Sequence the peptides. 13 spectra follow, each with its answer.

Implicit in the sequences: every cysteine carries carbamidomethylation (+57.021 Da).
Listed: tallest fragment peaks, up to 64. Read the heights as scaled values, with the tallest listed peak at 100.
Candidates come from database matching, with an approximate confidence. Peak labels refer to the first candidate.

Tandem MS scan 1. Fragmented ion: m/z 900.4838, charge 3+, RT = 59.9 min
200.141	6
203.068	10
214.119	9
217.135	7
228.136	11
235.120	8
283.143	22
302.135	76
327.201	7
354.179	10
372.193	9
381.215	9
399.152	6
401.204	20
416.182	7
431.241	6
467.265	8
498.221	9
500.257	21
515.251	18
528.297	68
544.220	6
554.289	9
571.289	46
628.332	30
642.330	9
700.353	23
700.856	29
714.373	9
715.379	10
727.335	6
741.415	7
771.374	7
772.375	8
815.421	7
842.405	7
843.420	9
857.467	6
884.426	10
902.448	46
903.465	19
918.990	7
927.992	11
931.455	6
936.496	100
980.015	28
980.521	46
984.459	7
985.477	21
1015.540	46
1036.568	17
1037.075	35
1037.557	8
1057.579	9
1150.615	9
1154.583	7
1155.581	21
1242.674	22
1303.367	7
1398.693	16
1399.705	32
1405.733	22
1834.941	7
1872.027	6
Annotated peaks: 200.141 is NI-CO internal; 203.068 is b2; 214.119 is VN internal; 228.136 is NI internal; 235.120 is PH internal; 283.143 is PGQ internal; 302.135 is b3; 327.201 is VNI internal; 354.179 is PGQA internal; 401.204 is b4; 431.241 is y3; 467.265 is PGQAL internal; 498.221 is b5-NH3; 515.251 is b5; 528.297 is y4; 628.332 is b6; 714.373 is y5; 741.415 is b7; 815.421 is y6; 902.448 is y7; 927.992 is y16-NH3++; 936.496 is y16++; 980.015 is y17++; 980.521 is y17++ iso1; 1015.540 is y8; 1036.568 is y18++; 1037.075 is y18++ iso1; 1242.674 is y10; 1405.733 is y11
Best hit: SDVVNILSPGQALYNIISTWPHFK (confidence 99%)

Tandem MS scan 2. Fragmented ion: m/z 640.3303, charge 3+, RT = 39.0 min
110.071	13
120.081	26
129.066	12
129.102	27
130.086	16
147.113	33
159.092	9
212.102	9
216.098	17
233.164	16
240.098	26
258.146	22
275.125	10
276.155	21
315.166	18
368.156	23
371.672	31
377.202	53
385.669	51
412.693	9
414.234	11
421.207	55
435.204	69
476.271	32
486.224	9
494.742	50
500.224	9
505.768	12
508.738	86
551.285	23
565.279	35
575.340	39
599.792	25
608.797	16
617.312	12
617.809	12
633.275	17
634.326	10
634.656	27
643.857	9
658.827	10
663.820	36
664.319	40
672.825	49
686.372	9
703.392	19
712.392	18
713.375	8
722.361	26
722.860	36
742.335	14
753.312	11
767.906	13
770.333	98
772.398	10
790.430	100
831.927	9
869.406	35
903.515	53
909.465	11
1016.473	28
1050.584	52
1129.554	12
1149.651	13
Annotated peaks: 110.071 is imm. H; 120.081 is imm. F; 129.102 is y1-H2O; 130.086 is y1-NH3; 147.113 is y1; 212.102 is a2; 216.098 is SQ internal; 240.098 is b2; 258.146 is y2-H2O; 275.125 is HH internal; 276.155 is y2; 315.166 is SQV internal; 368.156 is b3; 377.202 is y3; 385.669 is b6++; 414.234 is SQVV internal; 435.204 is b7++; 476.271 is y4; 500.224 is b8-NH3++; 508.738 is b8++; 565.279 is b9++; 575.340 is y5; 599.792 is b10-H2O++; 608.797 is b10++; 633.275 is b5; 634.326 is p-H2O+++; 634.656 is p-NH3+++; 643.857 is y11++; 663.820 is b11-H2O++; 664.319 is b11-NH3++; 672.825 is b11++; 686.372 is y6-NH3; 703.392 is y6; 712.392 is y12++; 722.361 is b12++; 722.860 is b12++ iso1; 742.335 is a6; 753.312 is b6-NH3; 767.906 is y13-NH3++; 770.333 is b6; 790.430 is y7; 831.927 is y14-NH3++; 869.406 is b7; 903.515 is y8; 1016.473 is b8; 1050.584 is y9; 1129.554 is b9; 1149.651 is y10
Best hit: [Gln->pyro-Glu]-QQQQHHVFISQVVTEK (confidence 99%)

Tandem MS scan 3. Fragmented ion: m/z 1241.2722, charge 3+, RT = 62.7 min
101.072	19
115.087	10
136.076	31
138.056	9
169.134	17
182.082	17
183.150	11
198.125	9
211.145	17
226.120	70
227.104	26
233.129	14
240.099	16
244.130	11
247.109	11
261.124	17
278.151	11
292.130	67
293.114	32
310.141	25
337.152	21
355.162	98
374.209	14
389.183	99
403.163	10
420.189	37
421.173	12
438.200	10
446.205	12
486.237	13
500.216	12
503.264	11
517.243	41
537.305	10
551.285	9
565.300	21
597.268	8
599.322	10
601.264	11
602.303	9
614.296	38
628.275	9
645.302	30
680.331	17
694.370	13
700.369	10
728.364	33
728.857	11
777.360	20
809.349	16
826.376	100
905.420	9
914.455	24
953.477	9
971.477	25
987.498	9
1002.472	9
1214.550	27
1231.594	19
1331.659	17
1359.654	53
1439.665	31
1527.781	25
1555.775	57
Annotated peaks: 101.072 is imm. Q; 136.076 is imm. Y; 182.082 is y1; 292.130 is y2-H2O; 293.114 is y2-NH3; 310.141 is y2; 337.152 is PEQ-H2O internal; 355.162 is PEQ internal; 374.209 is PLY internal; 389.183 is PYQ internal; 420.189 is y3-H2O; 421.173 is y3-NH3; 438.200 is y3; 446.205 is GPYQ internal; 486.237 is PYQP internal; 517.243 is QPYQ internal; 551.285 is PVPEQ internal; 565.300 is PEQPL internal; 599.322 is PLYPQ internal; 601.264 is y4; 614.296 is PQPYQ internal; 645.302 is PQYQQ internal; 680.331 is b12++; 694.370 is b6; 728.364 is PEQPLY internal; 728.857 is b13++; 777.360 is PYQPQY internal; 809.349 is y6-NH3; 826.376 is y6; 914.455 is b8; 971.477 is b9; 1214.550 is y9; 1231.594 is b11; 1331.659 is a12; 1359.654 is b12; 1439.665 is y11; 1527.781 is a14; 1555.775 is b14
Best hit: IGRFGYGYGPYQPVPEQPLYPQPYQPQYQQY (confidence 90%)

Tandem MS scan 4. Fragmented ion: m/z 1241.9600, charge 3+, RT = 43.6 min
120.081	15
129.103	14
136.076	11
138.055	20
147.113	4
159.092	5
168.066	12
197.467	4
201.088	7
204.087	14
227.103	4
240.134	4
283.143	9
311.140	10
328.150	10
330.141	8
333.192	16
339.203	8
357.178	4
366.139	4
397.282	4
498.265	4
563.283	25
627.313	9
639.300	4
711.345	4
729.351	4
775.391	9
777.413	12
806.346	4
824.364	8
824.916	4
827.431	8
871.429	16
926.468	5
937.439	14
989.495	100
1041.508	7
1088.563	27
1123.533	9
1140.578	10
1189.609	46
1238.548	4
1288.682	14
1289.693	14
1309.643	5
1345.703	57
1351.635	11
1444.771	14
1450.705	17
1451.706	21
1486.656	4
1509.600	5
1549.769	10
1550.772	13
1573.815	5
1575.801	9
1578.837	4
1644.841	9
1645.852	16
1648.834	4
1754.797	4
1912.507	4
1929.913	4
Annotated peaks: 120.081 is imm. F; 129.103 is y1-H2O; 136.076 is imm. Y; 147.113 is y1; 159.092 is imm. W; 201.088 is AE internal; 227.103 is PE internal; 283.143 is a2; 311.140 is b2; 328.150 is PET internal; 333.192 is y2; 357.178 is GVAE internal; 563.283 is y4; 627.313 is PETWI internal; 777.413 is y6; 806.346 is b6-H2O; 824.364 is b6; 937.439 is b7; 989.495 is y8; 1088.563 is y9; 1123.533 is b8; 1189.609 is y10; 1288.682 is y11; 1289.693 is y11 iso1; 1345.703 is y12; 1444.771 is y13; 1573.815 is y14; 1644.841 is y15; 1645.852 is y15 iso1
Best hit: YFPETWIWELVAVNSSGVAEVGVTVPDTITEWK selected as M+1 (confidence 85%)

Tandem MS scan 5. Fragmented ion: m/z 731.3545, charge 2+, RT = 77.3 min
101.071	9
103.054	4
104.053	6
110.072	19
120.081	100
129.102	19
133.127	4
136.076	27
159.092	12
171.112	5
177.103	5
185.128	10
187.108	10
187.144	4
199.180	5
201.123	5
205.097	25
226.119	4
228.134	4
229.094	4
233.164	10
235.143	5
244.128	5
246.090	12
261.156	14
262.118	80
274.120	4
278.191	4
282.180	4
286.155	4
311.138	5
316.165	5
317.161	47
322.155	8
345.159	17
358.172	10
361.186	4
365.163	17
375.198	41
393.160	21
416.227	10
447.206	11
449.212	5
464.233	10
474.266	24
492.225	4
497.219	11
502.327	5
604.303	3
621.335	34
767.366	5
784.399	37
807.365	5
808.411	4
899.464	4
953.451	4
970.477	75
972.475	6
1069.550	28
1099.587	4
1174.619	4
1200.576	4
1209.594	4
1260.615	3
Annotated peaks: 104.053 is imm. M; 120.081 is imm. F; 129.102 is y1-H2O; 136.076 is imm. Y; 159.092 is imm. W; 177.103 is a2; 205.097 is b2; 229.094 is NN internal; 244.128 is y2-NH3; 246.090 is GGM internal; 261.156 is y2; 262.118 is b3; 286.155 is VW internal; 311.138 is YF internal; 345.159 is GGMV internal; 358.172 is y3-NH3; 361.186 is FVN internal; 365.163 is a4; 375.198 is y3; 393.160 is b4; 464.233 is a5; 474.266 is y4; 492.225 is b5; 497.219 is WYF internal; 604.303 is y5-NH3; 621.335 is y5; 767.366 is y6-NH3; 784.399 is y6; 953.451 is y7-NH3; 970.477 is y7; 1069.550 is y8; 1200.576 is y9
Best hit: FGGMVWYFVNNK (confidence 99%)

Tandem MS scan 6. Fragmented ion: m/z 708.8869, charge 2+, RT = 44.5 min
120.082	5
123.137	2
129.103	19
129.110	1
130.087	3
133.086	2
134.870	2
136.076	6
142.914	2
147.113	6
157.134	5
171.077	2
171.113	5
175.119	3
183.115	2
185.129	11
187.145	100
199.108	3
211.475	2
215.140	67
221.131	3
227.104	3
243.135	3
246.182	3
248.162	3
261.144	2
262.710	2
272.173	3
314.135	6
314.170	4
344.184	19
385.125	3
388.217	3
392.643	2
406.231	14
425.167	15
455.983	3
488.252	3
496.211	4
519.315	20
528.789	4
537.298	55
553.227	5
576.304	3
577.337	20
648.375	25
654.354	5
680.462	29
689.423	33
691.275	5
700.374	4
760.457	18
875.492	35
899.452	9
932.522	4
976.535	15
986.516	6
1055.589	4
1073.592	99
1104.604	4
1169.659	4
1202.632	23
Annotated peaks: 129.103 is y1-H2O; 130.087 is y1-NH3; 147.113 is y1; 171.113 is GI internal; 187.145 is a2; 199.108 is PT internal; 215.140 is b2; 227.104 is EP internal; 243.135 is LE internal; 248.162 is y2; 314.135 is PTD internal; 344.184 is b3; 388.217 is y4-H2O; 406.231 is y4; 519.315 is y5; 528.789 is y11-NH3++; 537.298 is y11++; 689.423 is y7; 700.374 is p-NH3++; 760.457 is y8; 875.492 is y9; 976.535 is y10; 1073.592 is y11; 1202.632 is y12
Best hit: TLEPTDAGILGTTK (confidence 99%)

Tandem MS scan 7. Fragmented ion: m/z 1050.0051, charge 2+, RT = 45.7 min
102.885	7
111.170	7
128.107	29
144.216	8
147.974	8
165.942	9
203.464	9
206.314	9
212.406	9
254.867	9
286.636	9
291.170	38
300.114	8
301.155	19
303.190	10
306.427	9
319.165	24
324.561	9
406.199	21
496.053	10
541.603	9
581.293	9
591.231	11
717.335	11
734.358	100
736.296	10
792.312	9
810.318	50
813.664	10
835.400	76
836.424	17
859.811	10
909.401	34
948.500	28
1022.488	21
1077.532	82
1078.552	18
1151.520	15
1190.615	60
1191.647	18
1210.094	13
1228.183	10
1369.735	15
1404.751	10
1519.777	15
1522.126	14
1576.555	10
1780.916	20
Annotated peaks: 128.107 is a1; 291.170 is a2; 301.155 is b2-H2O; 319.165 is b2; 406.199 is b3; 717.335 is y6-NH3; 734.358 is y6; 792.312 is b7-H2O; 810.318 is b7; 835.400 is y7; 909.401 is b8; 948.500 is y8; 1077.532 is y9; 1151.520 is b10; 1190.615 is y10
Best hit: [Acetyl]-LYSSSDDVIELTPSNFNR (confidence 90%)

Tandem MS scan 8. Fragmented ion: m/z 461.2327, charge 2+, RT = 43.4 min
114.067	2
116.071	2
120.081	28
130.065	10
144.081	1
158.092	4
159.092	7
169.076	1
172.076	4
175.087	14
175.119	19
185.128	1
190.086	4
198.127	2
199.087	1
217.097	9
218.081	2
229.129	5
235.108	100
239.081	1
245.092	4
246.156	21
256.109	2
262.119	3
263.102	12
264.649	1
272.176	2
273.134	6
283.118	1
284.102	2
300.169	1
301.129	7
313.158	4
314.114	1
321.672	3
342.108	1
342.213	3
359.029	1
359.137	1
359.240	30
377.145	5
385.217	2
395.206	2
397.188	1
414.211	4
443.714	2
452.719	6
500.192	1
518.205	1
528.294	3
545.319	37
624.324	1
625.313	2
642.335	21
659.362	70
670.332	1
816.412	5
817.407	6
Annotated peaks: 120.081 is imm. F; 158.092 is y1-NH3; 159.092 is imm. W; 175.119 is y1; 185.128 is LA internal; 229.129 is y2-NH3; 235.108 is a2; 245.092 is b2-H2O; 246.156 is y2; 262.119 is FN internal; 263.102 is b2; 264.649 is y4-NH3++; 272.176 is WL-CO internal; 273.134 is NW-CO internal; 300.169 is WL internal; 301.129 is NW internal; 321.672 is y5-NH3++; 342.213 is y3-NH3; 359.137 is b3-H2O; 359.240 is y3; 377.145 is b3; 395.206 is y6-NH3++; 414.211 is NWL internal; 452.719 is p-NH3++; 528.294 is y4-NH3; 545.319 is y4; 642.335 is y5-NH3; 659.362 is y5
Best hit: DFNWLAR (confidence 99%)

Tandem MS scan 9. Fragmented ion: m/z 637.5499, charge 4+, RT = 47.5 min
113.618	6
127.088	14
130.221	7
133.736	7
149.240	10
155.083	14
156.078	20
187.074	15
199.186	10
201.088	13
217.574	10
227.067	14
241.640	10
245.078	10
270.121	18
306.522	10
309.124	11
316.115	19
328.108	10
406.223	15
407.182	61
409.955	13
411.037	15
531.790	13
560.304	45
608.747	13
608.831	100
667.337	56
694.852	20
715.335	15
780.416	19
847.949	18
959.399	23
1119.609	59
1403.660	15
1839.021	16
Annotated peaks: 127.088 is GP-CO internal; 155.083 is GP internal; 156.078 is y1; 187.074 is GE internal; 201.088 is AE internal; 227.067 is ED-H2O internal; 245.078 is ED internal; 270.121 is y3; 316.115 is GEE internal; 406.223 is y11+++; 407.182 is y4; 560.304 is y10++; 608.831 is y11++; 667.337 is y6; 694.852 is y13++; 715.335 is b7; 780.416 is y7; 959.399 is b9; 1119.609 is y10
Best hit: IGEEQSAEDAEDGPPELLFIHGGH (confidence 90%)

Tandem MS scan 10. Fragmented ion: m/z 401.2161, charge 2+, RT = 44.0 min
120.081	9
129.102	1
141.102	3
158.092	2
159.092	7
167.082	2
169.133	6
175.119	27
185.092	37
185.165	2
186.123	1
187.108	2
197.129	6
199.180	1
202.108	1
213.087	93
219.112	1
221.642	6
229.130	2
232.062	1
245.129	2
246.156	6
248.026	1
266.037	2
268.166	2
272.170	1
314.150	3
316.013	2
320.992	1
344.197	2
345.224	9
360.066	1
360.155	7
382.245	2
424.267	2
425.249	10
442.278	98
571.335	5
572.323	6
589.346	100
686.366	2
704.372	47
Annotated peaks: 120.081 is imm. F; 158.092 is y1-NH3; 169.133 is PV-CO internal; 175.119 is y1; 185.092 is a2; 197.129 is PV internal; 213.087 is b2; 221.642 is y4++; 229.130 is y2-NH3; 245.129 is FP internal; 246.156 is y2; 268.166 is PVA internal; 344.197 is FPV internal; 345.224 is y3; 360.155 is b3; 424.267 is y4-H2O; 425.249 is y4-NH3; 442.278 is y4; 572.323 is y5-NH3; 589.346 is y5; 686.366 is y6-H2O; 704.372 is y6
Best hit: PDFPVAR (confidence 99%)

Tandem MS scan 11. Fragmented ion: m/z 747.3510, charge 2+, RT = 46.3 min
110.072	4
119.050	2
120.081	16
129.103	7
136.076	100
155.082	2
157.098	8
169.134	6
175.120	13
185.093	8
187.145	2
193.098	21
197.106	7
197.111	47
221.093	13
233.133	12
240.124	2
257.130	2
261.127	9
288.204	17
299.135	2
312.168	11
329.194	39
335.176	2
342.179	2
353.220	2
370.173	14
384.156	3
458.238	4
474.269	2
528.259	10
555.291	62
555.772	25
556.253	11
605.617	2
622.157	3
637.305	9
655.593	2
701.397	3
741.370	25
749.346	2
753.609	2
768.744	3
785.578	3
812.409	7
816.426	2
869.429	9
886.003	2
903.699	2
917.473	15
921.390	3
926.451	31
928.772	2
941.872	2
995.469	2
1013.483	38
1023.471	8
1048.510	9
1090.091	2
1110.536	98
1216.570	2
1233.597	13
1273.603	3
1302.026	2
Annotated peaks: 136.076 is imm. Y; 155.082 is PG internal; 157.098 is PS-CO internal; 175.120 is y1; 185.093 is PS internal; 193.098 is a2; 221.093 is b2; 299.135 is PSGG internal; 312.168 is y3-NH3; 329.194 is y3; 370.173 is PSGGA internal; 384.156 is b3; 458.238 is y4; 555.291 is y5; 555.772 is y11++; 556.253 is PSGGAW internal; 637.305 is y12++; 741.370 is y6; 812.409 is y7; 869.429 is y8; 921.390 is b9-H2O; 926.451 is y9; 995.469 is y10-H2O; 1013.483 is y10; 1110.536 is y11; 1273.603 is y12
Best hit: GYYPSGGAWPEPGR (confidence 99%)

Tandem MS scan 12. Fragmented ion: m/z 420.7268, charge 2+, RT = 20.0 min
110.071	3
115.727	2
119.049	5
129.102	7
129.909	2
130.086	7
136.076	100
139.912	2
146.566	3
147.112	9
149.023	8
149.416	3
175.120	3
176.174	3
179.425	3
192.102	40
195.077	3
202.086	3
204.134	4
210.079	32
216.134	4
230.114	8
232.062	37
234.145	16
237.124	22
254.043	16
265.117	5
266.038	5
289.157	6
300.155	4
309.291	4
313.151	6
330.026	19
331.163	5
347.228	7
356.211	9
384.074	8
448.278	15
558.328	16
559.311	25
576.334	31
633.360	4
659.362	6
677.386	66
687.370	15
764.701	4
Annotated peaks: 129.102 is y1-H2O; 130.086 is y1-NH3; 136.076 is imm. Y; 147.112 is y1; 216.134 is y2-H2O; 230.114 is TQ internal; 234.145 is y2; 237.124 is a2; 265.117 is b2; 313.151 is TQT-H2O internal; 331.163 is TQT internal; 347.228 is y3; 448.278 is y4; 558.328 is y5-H2O; 559.311 is y5-NH3; 576.334 is y5; 659.362 is y6-H2O; 677.386 is y6
Best hit: YTQTLSK (confidence 99%)

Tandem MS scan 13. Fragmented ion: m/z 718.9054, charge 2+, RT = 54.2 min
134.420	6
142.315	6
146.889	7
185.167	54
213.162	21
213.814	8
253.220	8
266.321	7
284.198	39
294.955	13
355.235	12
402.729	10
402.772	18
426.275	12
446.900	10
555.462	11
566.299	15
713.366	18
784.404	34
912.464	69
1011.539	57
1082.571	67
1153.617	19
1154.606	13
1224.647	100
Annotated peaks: 185.167 is a2; 213.162 is b2; 284.198 is b3; 355.235 is b4; 426.275 is b5; 566.299 is y4; 713.366 is y5; 784.404 is y6; 912.464 is y7; 1011.539 is y8; 1082.571 is y9; 1153.617 is y10; 1224.647 is y11
Best hit: LVAAAVQAFYLRD (confidence 99%)

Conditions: Source species: Homo sapiens. Fragmentation was carried out by HCD.